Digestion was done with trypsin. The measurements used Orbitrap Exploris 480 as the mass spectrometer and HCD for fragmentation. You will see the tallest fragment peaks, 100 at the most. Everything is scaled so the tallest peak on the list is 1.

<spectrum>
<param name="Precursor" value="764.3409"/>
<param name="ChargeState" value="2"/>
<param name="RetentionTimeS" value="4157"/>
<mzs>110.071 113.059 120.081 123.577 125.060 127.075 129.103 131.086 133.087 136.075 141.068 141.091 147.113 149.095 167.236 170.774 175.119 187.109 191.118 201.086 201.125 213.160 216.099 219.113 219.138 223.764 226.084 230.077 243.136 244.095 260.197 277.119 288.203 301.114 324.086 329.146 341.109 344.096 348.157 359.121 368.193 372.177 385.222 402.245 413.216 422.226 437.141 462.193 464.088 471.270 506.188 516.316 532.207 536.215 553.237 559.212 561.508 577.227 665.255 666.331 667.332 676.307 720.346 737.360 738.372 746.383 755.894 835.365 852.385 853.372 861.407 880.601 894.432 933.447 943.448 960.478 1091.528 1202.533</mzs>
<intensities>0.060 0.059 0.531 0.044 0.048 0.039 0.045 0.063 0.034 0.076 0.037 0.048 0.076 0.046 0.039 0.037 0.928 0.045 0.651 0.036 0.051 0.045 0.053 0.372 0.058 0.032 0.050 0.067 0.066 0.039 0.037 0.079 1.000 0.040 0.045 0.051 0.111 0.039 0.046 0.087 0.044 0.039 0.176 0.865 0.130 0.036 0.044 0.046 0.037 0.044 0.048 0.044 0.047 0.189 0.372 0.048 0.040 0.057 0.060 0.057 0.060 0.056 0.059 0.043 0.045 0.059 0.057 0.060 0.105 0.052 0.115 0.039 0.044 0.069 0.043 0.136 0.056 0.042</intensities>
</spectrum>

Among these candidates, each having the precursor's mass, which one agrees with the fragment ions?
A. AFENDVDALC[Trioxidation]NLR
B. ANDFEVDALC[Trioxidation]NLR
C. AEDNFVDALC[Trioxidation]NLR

Candidate A.

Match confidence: fairly confident, 90%
Marked peaks: immonium F at 120.081 | y1 at 175.119 | a2 at 191.118 | int EN-CO at 216.099 | b2 at 219.113 | int EN-H2O at 226.084 | int ND at 230.077 | int EN at 244.095 | int FE at 277.119 | y2 at 288.203 | int NDV at 329.146 | int END-H2O at 341.109 | b3 at 348.157 | int END at 359.121 | y3-NH3 at 385.222 | y3 at 402.245 | b4 at 462.193 | int FEND at 506.188 | y4-NH3 at 536.215 | y4 at 553.237 | b5-H2O at 559.212 | b5 at 577.227 | y5 at 666.331 | b6 at 676.307 | y6-NH3 at 720.346 | y6 at 737.360 | y7-NH3 at 835.365 | y7 at 852.385 | y8-H2O at 933.447